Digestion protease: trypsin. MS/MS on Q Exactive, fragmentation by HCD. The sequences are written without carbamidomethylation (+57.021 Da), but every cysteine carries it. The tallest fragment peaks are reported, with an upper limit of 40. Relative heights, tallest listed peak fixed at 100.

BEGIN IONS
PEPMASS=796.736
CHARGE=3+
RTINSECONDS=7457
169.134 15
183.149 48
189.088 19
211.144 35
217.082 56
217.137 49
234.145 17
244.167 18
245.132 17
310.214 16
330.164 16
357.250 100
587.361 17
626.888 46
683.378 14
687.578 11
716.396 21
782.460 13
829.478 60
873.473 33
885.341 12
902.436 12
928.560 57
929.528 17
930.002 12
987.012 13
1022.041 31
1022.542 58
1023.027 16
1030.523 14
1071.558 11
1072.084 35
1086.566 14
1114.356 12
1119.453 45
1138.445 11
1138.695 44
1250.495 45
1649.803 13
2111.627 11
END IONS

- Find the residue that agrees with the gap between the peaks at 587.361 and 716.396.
  That is a gap of 129.035, so it matches glutamate (E) (residue mass 129.043).

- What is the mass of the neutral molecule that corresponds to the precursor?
  2387.186 Da, where the mass equals 3 times (m/z − 1.00728).

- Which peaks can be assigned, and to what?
  y3+	357.250
y5+	587.361
y6+	716.396
y7+	829.478
y8+	928.560
y10+	1138.695
y19++	1086.566
b2+	217.082
b3+	330.164
b8+	885.341
b10+	1119.453
b11+	1250.495
a2+	189.088
int(PI-CO)	183.149
int(PI)	211.144
int(PIV)	310.214
int(PIVLEM)	683.378

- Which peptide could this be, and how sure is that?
  SEICGSNHSFMPIVLEMVPLK
Conf.: 99%
Runners-up: none found

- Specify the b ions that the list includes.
  b2, b3, b8, b10 and b11.